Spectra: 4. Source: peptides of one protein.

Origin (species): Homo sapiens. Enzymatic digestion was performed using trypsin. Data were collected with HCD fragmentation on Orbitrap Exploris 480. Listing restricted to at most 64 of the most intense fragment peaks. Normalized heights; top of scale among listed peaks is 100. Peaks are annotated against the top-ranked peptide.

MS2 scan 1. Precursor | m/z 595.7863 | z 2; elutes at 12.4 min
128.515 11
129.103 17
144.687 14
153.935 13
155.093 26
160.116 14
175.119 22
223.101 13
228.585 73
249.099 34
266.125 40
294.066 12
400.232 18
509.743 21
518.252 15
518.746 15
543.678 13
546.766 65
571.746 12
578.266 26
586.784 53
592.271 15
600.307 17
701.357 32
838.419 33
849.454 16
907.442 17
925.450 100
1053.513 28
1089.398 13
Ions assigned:
ion	m/z
y9	925.450
p-H2O^2	586.784
b2	266.125
b2-NH3	249.099
y8	838.419
y7	701.357
y10	1053.513
y1	175.119
y4	400.232
y6	600.307
y9-H2O	907.442
y10-H2O^2	518.252
y10-NH3^2	518.746
Ranking:
#1 HQSHTAEAGPR	99%

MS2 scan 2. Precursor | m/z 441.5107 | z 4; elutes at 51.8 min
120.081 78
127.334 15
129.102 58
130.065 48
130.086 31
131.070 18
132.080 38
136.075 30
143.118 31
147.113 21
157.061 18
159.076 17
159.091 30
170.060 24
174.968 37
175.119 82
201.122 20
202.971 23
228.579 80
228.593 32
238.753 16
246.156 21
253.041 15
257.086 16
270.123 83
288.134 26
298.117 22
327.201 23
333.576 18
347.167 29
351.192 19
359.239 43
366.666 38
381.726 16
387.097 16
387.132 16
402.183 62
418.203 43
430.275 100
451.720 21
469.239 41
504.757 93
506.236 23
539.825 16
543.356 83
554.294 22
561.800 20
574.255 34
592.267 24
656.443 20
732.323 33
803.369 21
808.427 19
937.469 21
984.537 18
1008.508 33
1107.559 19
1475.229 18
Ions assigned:
ion	m/z
y4	430.275
b10^2	504.757
y5	543.356
y1	175.119
y3	359.239
b9^2	469.239
b10	1008.508
b11^2	554.294
b9	937.469
y2	246.156
y6	656.443
b8	808.427
Ranking:
#1 KAAHSAELEAVLLALAR	99%

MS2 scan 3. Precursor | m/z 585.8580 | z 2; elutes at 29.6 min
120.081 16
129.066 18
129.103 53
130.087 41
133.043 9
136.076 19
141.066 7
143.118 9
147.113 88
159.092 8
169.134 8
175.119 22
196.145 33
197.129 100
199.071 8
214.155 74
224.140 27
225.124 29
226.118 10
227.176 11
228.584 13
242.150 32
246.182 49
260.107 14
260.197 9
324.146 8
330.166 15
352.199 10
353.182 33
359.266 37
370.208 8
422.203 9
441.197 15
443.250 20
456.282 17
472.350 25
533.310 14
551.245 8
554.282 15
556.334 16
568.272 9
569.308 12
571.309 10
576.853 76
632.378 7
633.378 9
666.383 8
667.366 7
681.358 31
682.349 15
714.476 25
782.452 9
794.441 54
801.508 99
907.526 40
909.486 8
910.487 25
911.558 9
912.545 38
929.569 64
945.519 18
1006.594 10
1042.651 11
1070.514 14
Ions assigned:
ion	m/z
y7	801.508
y1	147.113
p-H2O^2	576.853
a2	214.155
y8	929.569
b7-H2O	794.441
y1-H2O	129.103
y2	246.182
y1-NH3	130.087
b8-H2O	907.526
y8-NH3	912.545
y3	359.266
b3-NH3	353.182
b2	242.150
b6-H2O	681.358
b2-NH3	225.124
b2-H2O	224.140
y6	714.476
y4	472.350
int. SELL	443.250
y8-H2O^2	456.282
int. SEL	330.166
int. LL	227.176
y9	1042.651
b3-H2O	352.199
b9-H2O	1006.594
b5-H2O	568.272
y8-H2O	911.558
b3	370.208
Ranking:
#1 QLQSELLLVK	99%

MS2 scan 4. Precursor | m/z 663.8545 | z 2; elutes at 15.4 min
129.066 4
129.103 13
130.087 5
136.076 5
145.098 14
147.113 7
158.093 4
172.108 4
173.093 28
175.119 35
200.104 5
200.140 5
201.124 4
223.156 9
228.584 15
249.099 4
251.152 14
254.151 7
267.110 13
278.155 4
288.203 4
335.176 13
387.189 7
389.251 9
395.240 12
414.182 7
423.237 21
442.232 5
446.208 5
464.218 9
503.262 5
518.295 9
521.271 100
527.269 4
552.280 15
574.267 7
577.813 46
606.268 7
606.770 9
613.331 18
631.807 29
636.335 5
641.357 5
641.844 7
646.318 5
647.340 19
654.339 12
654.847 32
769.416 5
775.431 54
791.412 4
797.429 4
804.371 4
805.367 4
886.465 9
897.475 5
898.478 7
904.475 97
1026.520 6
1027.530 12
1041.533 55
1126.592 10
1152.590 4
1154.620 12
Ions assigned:
ion	m/z
y8^2	521.271
y7	904.475
y8	1041.533
y6	775.431
y9^2	577.813
y1	175.119
p-H2O^2	654.847
b2	173.093
b4	423.237
y5	647.340
y10^2	613.331
b5	552.280
int. LH	251.152
a2	145.098
int. HE	267.110
y9	1154.620
a4	395.240
int. LH-CO	223.156
y3	389.251
y7-H2O	886.465
y4	518.295
int. EKE	387.189
b10	1152.590
y2	288.203
int. HE-H2O	249.099
y1-NH3	158.093
b7-H2O	791.412
Ranking:
#1 TALHEKEETLR	99%

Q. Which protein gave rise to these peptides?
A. Pericentrin (PCNT, O95613).